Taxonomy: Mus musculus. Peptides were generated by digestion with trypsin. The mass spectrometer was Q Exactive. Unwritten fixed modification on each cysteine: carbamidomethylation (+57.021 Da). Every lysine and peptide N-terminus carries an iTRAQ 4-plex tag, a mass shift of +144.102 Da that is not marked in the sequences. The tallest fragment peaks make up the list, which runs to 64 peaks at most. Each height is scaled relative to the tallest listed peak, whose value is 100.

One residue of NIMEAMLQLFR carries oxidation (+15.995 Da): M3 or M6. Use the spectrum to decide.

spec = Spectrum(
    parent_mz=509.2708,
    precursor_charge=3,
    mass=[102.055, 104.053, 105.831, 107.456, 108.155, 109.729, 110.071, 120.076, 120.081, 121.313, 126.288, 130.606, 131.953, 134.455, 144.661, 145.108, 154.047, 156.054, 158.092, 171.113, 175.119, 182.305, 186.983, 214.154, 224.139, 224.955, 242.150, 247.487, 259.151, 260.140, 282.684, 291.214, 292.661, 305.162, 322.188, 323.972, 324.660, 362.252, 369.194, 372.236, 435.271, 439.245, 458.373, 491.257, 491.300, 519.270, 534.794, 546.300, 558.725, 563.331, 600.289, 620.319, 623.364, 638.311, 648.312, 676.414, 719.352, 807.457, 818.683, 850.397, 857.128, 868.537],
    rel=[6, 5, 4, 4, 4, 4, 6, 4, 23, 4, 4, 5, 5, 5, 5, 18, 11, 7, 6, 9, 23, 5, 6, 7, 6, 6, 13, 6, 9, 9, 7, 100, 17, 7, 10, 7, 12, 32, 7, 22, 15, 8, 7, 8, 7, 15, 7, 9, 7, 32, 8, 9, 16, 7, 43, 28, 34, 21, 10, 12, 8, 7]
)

What is seen for b4 at 648.312, b5 at 719.352 and y6 at 807.457 fits M3 and does not fit M6. NIM(ox)EAMLQLFR, with M3 as the site.

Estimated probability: 0.99
Assigned peaks: y1 +R = 175.119 | y2 +F = 322.188 | y3 +L = 435.271 | y4 +Q = 563.331 | y5 +L = 676.414 | y6 +M = 807.457 | b1 +N = 259.151 | b2 +I = 372.236 | b3 +M(ox) = 519.270 | b4 +E = 648.312 | b5 +A = 719.352 | b6 +M = 850.397 | y1-NH3 = 158.092 | y2-NH3 = 305.162 | y4-NH3 = 546.300 | a4 = 620.319 | internal LQ-CO = 214.154 | internal LQ = 242.150 | immonium E = 102.055 | immonium M = 104.053 | immonium F = 120.081 | whole tag = 145.108